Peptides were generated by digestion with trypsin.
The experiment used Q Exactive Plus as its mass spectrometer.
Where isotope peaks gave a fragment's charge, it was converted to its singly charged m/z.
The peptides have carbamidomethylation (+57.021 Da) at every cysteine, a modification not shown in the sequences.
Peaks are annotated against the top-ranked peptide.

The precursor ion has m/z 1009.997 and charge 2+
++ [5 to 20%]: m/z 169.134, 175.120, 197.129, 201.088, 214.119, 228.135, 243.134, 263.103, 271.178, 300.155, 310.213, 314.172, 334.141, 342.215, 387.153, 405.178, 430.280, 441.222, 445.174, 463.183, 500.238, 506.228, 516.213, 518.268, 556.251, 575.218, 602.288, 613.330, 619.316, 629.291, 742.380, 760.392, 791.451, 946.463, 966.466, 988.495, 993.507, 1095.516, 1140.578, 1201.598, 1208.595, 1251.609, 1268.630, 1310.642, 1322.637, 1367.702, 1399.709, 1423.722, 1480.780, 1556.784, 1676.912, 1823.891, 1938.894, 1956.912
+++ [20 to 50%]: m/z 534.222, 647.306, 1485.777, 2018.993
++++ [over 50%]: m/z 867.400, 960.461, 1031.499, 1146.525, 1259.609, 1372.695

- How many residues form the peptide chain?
  19 residues long.

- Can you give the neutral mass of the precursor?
  2017.979 Da, calculated as (m/z − 1.00728) × 2.

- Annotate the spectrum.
  960.461	y9
1146.525	y11
1372.695	y13
1031.499	y10
1259.609	y12
2018.993	precursor
534.222	b5
647.306	b6
1485.777	y14
175.120	y1
516.213	b5-H2O
445.174	b4-H2O
334.141	internal AFD
760.392	b7
629.291	b6-H2O
430.280	y4
463.183	b4
619.316	a6
300.155	internal DAI
405.178	internal AFDA
988.495	b9
201.088	b2
506.228	a5
263.103	internal FD
742.380	b7-H2O

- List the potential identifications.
  EAFDAILLDAPCSGEGVVR
Confidence: 99%